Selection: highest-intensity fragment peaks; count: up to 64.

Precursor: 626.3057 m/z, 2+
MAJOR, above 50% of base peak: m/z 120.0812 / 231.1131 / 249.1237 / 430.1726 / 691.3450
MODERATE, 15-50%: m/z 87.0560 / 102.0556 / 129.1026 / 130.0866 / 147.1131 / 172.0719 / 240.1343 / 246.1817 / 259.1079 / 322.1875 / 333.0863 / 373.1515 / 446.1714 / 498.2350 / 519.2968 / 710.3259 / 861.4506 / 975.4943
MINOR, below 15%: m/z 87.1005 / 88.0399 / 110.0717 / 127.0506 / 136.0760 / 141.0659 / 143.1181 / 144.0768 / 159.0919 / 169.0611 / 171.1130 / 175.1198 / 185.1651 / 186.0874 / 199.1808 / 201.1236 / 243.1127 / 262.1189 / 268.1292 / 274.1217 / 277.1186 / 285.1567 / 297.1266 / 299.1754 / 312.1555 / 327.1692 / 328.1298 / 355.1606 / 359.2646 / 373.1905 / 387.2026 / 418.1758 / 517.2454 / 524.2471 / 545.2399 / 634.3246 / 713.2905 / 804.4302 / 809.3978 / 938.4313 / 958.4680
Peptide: EFNGLGDC(+57.02)LVK (99%)
Formula: C54H86N14O18S
Mass error: +0.3 ppm
Cleavages seen: 9 of 10
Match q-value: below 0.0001
Measured neutral mass: 1250.597 Da
Residues whose order the peaks leave open: E1-F2
Fragment ions:
y6: 691.3450
a2: 249.1237
Imm-F: 120.0812
b4-H2O: 430.1726
b3-H2O: 373.1515
y1: 147.1131
y4: 519.2968
y8: 861.4506
b2-H2O: 259.1079
y9: 975.4943
y1-H2O: 129.1026
y1-NH3: 130.0866
int(GDC(+57.02)): 333.0863
a1: 102.0556
int(NG): 172.0719
y2: 246.1817
Imm-N: 87.0560
int(LGDC(+57.02)): 446.1714
y7: 804.4302
int(GL-CO): 143.1181
b2: 277.1186
int(GL): 171.1130
y5: 634.3246
int(C(+57.02)L): 274.1217
int(NGL): 285.1567
y9-NH3: 958.4680
y3: 359.2646
int(C(+57.02)LV): 373.1905
int(FN): 262.1189
int(NG-CO): 144.0768
Imm-D: 88.0399

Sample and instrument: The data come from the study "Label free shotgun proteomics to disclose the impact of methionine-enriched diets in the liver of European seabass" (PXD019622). Species: Dicentrarchus labrax. Sample details: material: liver; time: 85 days of feeding. The digestion used trypsin. The instrument was Q Exactive.